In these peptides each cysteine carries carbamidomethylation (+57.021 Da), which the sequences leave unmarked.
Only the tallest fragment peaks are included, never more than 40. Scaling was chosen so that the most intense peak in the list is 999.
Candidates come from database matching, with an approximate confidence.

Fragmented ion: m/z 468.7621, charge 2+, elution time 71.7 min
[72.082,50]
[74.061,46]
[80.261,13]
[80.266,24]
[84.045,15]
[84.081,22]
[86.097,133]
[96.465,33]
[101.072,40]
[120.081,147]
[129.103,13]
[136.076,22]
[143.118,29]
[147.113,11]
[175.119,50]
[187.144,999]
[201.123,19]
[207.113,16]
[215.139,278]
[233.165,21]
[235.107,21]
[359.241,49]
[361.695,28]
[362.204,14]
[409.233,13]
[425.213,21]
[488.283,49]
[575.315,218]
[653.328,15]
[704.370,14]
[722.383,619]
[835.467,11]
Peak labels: a(2) (187.144); y(6) (722.383); b(2) (215.139); y(5) (575.315); imm F (120.081); imm L/I (86.097); y(1) (175.119); y(3) (359.241); y(4) (488.283); a(1) (74.061); y(6)^2+ (361.695); internal-FS (235.107); internal-FS-28 (207.113); imm E-18 (84.045); y(6)-18 (704.370); b(3) (362.204); y(7)-18^2+ (409.233); y(7) (835.467)
Possible identities:
  TLFSEALR: high
Precursor error: +2.2 ppm | Cleavages seen: 6 of 7 | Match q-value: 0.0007 | Observed mass: 935.510 Da | Stretches of unproven order: A6-L7

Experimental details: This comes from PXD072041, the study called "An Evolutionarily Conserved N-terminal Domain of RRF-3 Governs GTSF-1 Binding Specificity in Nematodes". Organisms in this study: Caenorhabditis briggsae and Pristionchus pacificus. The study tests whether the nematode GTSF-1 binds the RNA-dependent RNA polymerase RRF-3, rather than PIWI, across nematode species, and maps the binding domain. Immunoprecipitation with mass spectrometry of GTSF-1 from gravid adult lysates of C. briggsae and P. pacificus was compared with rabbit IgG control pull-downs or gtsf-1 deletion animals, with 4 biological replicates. The sample: material: whole animals (gravid adults); genotype: wild type; treatment: IgG control (rabbit IgG); time: adult; extract: immunoprecipitation. The digestion used trypsin. Instrument = Q Exactive Plus; fragmentation = HCD.